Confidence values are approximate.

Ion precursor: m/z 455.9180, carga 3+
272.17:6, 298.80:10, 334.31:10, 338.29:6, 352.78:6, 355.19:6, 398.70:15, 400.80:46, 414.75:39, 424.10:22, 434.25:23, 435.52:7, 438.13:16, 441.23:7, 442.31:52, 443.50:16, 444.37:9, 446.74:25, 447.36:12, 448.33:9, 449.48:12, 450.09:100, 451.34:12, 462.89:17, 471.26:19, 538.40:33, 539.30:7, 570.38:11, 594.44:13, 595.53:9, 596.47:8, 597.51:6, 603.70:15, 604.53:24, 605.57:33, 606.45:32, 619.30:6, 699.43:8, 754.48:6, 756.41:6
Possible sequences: {"[+304.2071]-HPGAEVAQPR": "98%"}
Formula: C53[13C]7H97N17[15N]2O17
Calculated mass: 1364.7485 Da
Precursor error: -12.0 ppm
Bond coverage: 6 of 9
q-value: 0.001
Species: Homo sapiens
Order not fixed by the main ion series: P2-G3, A7-Q8, P9-R10
Fragment ions:
272.17:6 y2, 298.80:10 b3^2+, 334.31:10 b4^2+, 338.29:6 unassigned, 352.78:6 unassigned, 355.19:6 unassigned, 398.70:15 b5^2+, 400.80:46 unassigned, 414.75:39 unassigned, 424.10:22 unassigned, 434.25:23 unassigned, 435.52:7 unassigned, 438.13:16 unassigned, 441.23:7 unassigned, 442.31:52 b1, 443.50:16 b1 13C, 444.37:9 unassigned, 446.74:25 unassigned, 447.36:12 unassigned, 448.33:9 unassigned, 449.48:12 unassigned, 450.09:100 parent-H2O^3+, 451.34:12 unassigned, 462.89:17 y9^2+, 471.26:19 y4, 538.40:33 unassigned, 539.30:7 unassigned, 570.38:11 y5, 594.44:13 unassigned, 595.53:9 unassigned, 596.47:8 unassigned, 597.51:6 unassigned, 603.70:15 unassigned, 604.53:24 unassigned, 605.57:33 unassigned, 606.45:32 unassigned, 619.30:6 unassigned, 699.43:8 y6, 754.48:6 unassigned, 756.41:6 unassigned

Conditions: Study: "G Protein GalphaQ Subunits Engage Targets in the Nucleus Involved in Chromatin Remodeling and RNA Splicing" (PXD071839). Source species: Homo sapiens. Sample conditions: strain: HEK293A; material: cells; extract: streptavidin pulldown of biotinylated proteins; multiplexed conditions: Galphaq(Q209L)-TurboID, Galphaq(wild type)-TurboID, TurboID-CaaX control. Proteins were proteolysed with trypsin. Instrument used: Orbitrap Fusion. Fragmentation used: CID. MS2 resolution: low (0.5 m/z tolerance).